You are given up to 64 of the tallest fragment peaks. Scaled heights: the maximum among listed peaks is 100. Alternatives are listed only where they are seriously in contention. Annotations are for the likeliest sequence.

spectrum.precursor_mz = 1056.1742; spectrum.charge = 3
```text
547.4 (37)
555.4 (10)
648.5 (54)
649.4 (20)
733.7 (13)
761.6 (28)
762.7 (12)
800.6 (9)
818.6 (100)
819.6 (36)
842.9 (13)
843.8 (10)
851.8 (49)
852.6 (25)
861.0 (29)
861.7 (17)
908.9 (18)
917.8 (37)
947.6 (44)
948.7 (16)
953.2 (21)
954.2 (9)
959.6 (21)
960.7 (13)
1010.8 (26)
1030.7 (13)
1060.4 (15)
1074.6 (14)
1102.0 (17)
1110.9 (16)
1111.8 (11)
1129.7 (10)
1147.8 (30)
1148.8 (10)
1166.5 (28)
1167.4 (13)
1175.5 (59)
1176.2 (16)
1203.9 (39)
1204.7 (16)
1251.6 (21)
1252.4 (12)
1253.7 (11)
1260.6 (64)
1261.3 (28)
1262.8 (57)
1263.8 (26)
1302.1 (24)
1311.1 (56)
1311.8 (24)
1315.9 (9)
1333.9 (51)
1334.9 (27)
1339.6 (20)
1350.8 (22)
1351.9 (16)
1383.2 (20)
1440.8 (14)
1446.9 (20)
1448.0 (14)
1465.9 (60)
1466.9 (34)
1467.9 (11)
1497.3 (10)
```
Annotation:
ion	m/z
y5	547.4
y6	648.5
y7	761.6
y8	818.6
y9	947.6
y11	1147.8
y12	1262.8
y13	1333.9
y14	1446.9
y17^2	851.8
b8	959.6
b9	1074.6
b11	1350.8
b12	1465.9
b12^2	733.7
b15^2	861.0
b16^2	917.8
b17^2	953.2
b18^2	1010.8
b19^2	1060.4
b20^2	1110.9
b21^2	1175.5
b22^2	1203.9
b23^2	1260.6
b24^2	1311.1
y10-H2O	1030.7
y11-H2O	1129.7
y6+i	649.4
y7+i	762.7
y8+i	819.6
y9+i	948.7
b8+i	960.7
y11+i	1148.8
y12+i	1263.8
y13+i	1334.9
b11+i	1351.9
y14+i	1448.0
b12+i	1466.9
Hits:
#1 VITNRM(ox)DIDEFDPSAIADVTEGLTGSDLR, 0.99
Formula: C133H216N36O51S
Calculated monoisotopic mass: 3165.5136 Da
Mass error: -4.0 ppm
Matched intensity: 75%
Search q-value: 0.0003
Precursor neutral mass: 3165.501 Da

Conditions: Biological source: Haloferax volcanii. Conditions of this sample: material: cytoplasmic extract, nickel affinity eluate; extract: His6-tag co-affinity isolation, tryptic digest. Cleaved with trypsin. Fragment spectra were generated by CID and measured on LTQ Orbitrap Velos. Fragment tolerance: 0.5 m/z.